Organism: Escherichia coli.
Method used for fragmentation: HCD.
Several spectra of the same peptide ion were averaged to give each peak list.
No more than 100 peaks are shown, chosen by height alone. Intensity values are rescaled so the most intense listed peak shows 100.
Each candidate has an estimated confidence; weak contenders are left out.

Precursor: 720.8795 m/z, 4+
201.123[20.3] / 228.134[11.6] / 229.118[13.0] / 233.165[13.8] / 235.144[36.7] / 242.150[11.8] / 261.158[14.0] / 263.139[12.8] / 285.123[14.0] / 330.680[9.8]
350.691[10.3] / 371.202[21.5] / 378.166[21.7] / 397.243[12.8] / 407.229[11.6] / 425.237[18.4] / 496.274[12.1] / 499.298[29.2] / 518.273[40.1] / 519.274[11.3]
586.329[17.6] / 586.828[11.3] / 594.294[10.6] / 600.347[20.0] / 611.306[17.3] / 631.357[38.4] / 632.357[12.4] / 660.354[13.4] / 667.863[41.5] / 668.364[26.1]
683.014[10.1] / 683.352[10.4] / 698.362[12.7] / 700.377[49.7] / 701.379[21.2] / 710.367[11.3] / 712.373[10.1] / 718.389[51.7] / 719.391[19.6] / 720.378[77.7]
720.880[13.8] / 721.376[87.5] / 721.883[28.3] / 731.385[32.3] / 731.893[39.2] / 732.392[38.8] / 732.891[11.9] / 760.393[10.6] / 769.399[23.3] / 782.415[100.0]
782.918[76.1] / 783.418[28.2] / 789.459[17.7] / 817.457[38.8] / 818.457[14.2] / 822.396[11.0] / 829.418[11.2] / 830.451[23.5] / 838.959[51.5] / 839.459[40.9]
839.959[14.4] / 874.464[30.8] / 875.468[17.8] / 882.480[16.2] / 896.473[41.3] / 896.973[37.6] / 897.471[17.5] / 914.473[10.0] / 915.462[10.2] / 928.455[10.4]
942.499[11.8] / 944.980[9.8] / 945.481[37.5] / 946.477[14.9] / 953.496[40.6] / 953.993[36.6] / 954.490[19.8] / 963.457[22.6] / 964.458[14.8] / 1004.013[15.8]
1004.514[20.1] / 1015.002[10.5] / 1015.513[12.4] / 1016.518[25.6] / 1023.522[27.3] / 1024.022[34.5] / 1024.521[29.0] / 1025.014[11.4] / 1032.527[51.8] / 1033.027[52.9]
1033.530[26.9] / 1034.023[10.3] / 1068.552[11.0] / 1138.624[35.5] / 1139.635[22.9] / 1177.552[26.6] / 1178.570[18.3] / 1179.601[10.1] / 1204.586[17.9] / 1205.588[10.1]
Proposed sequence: RVDFISVGTNDLTQYILAVDRNNTR
Certainty: secure
Modifications: none; Elemental formula: C124H202N38O41; Protein match: Phosphoenolpyruvate-dependent phosphotransferase system (ptsP, P37177); Taxon: Escherichia coli; Residues whose order the peaks leave open: R1-D3, A18-D20, R21-R25
Identified fragments:
mz,ion
201.123,internal IS
229.118,internal DL
233.165,internal FI-CO
261.158,internal FI
330.680,y5(2+)
350.691,b6-H2O(2+)
371.202,b3
518.273,b4
519.274,b4 isotope
586.329,y10(2+)
586.828,y10(2+) isotope
594.294,b11-NH3(2+)
631.357,b5
632.357,b5 isotope
660.354,y5
667.863,y11(2+)
668.364,y11(2+) isotope
700.377,b6-H2O
701.379,b6-H2O isotope
718.389,b6
719.391,b6 isotope
720.880,precursor(4+)
731.893,y12(2+)
732.392,y12(2+) isotope
732.891,y12(2+) 2nd isotope
782.415,y13(2+)
782.918,y13(2+) isotope
783.418,y13(2+) 2nd isotope
789.459,a7
817.457,b7
818.457,b7 isotope
830.451,y14-NH3(2+)
838.959,y14(2+)
839.459,y14(2+) isotope
839.959,y14(2+) 2nd isotope
874.464,b8
875.468,b8 isotope
896.473,y15(2+)
896.973,y15(2+) isotope
897.471,y15(2+) 2nd isotope
928.455,y8-NH3
944.980,y16-NH3(2+)
945.481,y8
946.477,y8 isotope
953.496,y16(2+)
953.993,y16(2+) isotope
954.490,y16(2+) 2nd isotope
1023.522,y18-H2O(2+)
1024.022,y18-H2O(2+) isotope
1024.521,y18-H2O(2+) 2nd isotope
1025.014,y18-H2O(2+) 3rd isotope
1032.527,y18(2+)
1033.027,y18(2+) isotope
1033.530,y18(2+) 2nd isotope
1034.023,y18(2+) 3rd isotope
1204.586,b11
1205.588,b11 isotope